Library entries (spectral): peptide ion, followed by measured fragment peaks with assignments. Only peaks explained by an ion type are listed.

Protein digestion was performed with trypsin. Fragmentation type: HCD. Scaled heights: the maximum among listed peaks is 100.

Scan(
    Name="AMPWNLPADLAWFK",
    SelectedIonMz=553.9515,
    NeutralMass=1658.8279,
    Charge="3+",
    ms2=[(104.053, 29, "Imm-M"), (120.081, 67, "Imm-F"), (129.102, 24, "y1-H2O"), (130.086, 15, "y1-NH3"), (147.113, 29, "y1"), (159.092, 47, "Imm-W"), (175.090, 72, "a2"), (203.085, 15, "b2"), (284.124, 27, "int. PAD"), (294.181, 39, "y2"), (300.155, 13, "int. ADL"), (397.208, 12, "int. LPAD"), (398.182, 100, "int. PWN"), (468.245, 20, "int. PADLA"), (474.253, 15, "y8++"), (480.261, 34, "y3"), (511.266, 45, "int. PWNL"), (551.299, 30, "y4"), (664.387, 18, "y5"), (779.409, 24, "y6"), (850.447, 24, "y7"), (947.498, 43, "y8"), (1174.623, 9, "y10")]
)
Reliability: 0.99

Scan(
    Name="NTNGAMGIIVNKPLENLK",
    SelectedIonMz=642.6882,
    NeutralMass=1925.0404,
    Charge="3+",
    ms2=[(101.071, 6, "int. GA-CO"), (104.053, 15, "Imm-M"), (129.066, 19, "int. GA"), (129.102, 41, "y1-H2O"), (130.086, 10, "y1-NH3"), (147.113, 20, "y1"), (172.072, 19, "int. NG"), (185.165, 9, "int. IV-CO"), (188.103, 63, "a2"), (198.088, 15, "b2-H2O"), (199.072, 9, "b2-NH3"), (213.160, 6, "int. IV"), (216.098, 56, "b2"), (243.109, 23, "int. NGA"), (243.145, 12, "int. NK"), (260.107, 7, "int. GAM"), (260.197, 8, "y2"), (284.197, 13, "int. GII"), (302.154, 13, "int. MGI"), (317.128, 12, "int. GAMG"), (357.214, 7, "y6++"), (374.240, 16, "y3"), (454.229, 8, "int. PLEN"), (503.284, 10, "y4"), (527.818, 11, "y9++"), (567.312, 10, "int. PLENL"), (584.359, 21, "y10++"), (640.901, 7, "y11++"), (669.412, 31, "y12++"), (695.409, 6, "y6-H2O"), (696.394, 6, "y6-NH3"), (713.420, 100, "y6"), (734.931, 27, "y13++"), (741.332, 7, "b8-H2O"), (770.450, 5, "y14++"), (798.962, 15, "y15++"), (841.515, 21, "y7"), (855.977, 8, "y16++"), (938.531, 7, "y8-NH3"), (955.558, 43, "y8"), (1037.606, 10, "y9-NH3"), (1054.625, 53, "y9"), (1150.683, 8, "y10-NH3"), (1167.710, 49, "y10"), (1337.814, 19, "y12")]
)
Reliability: 0.99

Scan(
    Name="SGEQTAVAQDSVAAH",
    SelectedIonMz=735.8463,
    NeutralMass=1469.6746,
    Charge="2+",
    ms2=[(101.071, 29, "Imm-Q"), (102.055, 21, "Imm-E"), (110.071, 43, "Imm-H"), (145.061, 28, "b2"), (156.077, 74, "y1"), (187.071, 19, "int. GE"), (209.103, 10, "y2-H2O"), (212.103, 19, "int. QT-H2O"), (227.114, 36, "y2"), (230.113, 10, "int. QT"), (240.097, 21, "int. EQ-H2O"), (258.109, 13, "int. EQ"), (258.145, 11, "int. SVA"), (274.103, 46, "b3"), (298.151, 65, "y3"), (315.130, 18, "int. GEQ"), (384.151, 14, "b4-H2O"), (397.221, 10, "y4"), (402.162, 29, "b4"), (484.252, 16, "y5"), (485.199, 19, "b5-H2O"), (556.235, 27, "b6-H2O"), (574.247, 17, "b6"), (599.276, 26, "y6"), (655.304, 11, "b7-H2O"), (710.310, 20, "y7-NH3"), (727.339, 18, "y7"), (798.374, 100, "y8"), (879.436, 12, "y9-H2O"), (897.443, 72, "y9"), (968.478, 51, "y10"), (1069.533, 42, "y11")]
)
Reliability: 0.99

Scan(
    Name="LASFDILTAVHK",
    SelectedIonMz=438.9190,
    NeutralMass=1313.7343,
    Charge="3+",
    ms2=[(110.071, 69, "Imm-H"), (120.081, 71, "Imm-F"), (129.102, 15, "y1-H2O"), (130.086, 8, "y1-NH3"), (131.082, 12, "int. AS-CO"), (147.113, 16, "y1"), (157.134, 77, "a2"), (159.077, 13, "int. AS"), (173.092, 9, "int. TA"), (185.129, 35, "b2"), (201.123, 18, "int. DI-CO"), (207.113, 100, "int. SF-CO"), (229.119, 10, "int. DI"), (235.108, 29, "int. SF"), (237.135, 12, "int. VH"), (254.150, 6, "b3-H2O"), (263.103, 27, "int. FD"), (266.161, 41, "y2-H2O"), (272.161, 10, "b3"), (278.166, 6, "y5++"), (284.172, 85, "y2"), (308.172, 5, "int. AVH"), (332.124, 4, "int. SFD-H2O"), (342.202, 7, "int. DIL"), (350.135, 80, "int. SFD"), (376.187, 5, "int. FDI"), (383.240, 22, "y3"), (401.219, 5, "b4-H2O"), (409.220, 17, "int. TAVH"), (421.173, 24, "int. ASFD"), (454.278, 24, "y4"), (463.219, 10, "int. SFDI"), (506.262, 7, "a5"), (516.246, 11, "b5-H2O"), (522.303, 13, "y9++"), (534.256, 25, "b5"), (537.315, 9, "y5-H2O"), (555.326, 85, "y5"), (601.333, 6, "y11++"), (650.398, 9, "y6-H2O"), (668.410, 57, "y6"), (763.484, 6, "y7-H2O"), (781.494, 30, "y7"), (878.508, 9, "y8-H2O"), (896.522, 39, "y8")]
)
Reliability: 0.99